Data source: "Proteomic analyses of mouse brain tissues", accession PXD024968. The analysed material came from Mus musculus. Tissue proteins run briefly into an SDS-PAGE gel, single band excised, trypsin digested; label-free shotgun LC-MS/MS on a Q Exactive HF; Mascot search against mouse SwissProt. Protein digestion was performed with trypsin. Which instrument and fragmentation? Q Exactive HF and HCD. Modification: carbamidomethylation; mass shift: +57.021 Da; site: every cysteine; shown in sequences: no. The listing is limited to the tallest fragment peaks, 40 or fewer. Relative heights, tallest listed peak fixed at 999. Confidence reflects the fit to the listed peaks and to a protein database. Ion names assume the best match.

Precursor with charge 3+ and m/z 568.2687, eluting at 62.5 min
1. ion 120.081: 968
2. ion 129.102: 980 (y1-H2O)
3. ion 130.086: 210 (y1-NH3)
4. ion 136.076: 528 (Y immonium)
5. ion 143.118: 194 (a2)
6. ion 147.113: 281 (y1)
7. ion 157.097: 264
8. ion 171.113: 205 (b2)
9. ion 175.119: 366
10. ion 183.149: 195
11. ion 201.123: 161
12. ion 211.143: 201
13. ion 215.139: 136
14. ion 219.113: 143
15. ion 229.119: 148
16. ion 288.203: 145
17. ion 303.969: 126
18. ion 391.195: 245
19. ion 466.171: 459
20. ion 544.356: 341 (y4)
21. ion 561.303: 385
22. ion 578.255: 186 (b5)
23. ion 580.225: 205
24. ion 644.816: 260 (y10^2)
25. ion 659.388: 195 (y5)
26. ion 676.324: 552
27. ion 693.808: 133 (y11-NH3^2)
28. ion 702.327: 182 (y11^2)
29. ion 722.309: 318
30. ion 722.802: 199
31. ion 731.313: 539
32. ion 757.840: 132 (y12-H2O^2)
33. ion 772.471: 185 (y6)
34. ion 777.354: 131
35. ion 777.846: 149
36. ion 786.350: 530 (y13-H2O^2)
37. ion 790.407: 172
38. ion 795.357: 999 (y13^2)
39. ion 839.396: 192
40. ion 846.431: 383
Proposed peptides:
#1 IGEDYISDLDQLRK + a calcium ion in place of two protons (+37.947 Da) (site open)	90%
Observed mass: 1701.784 Da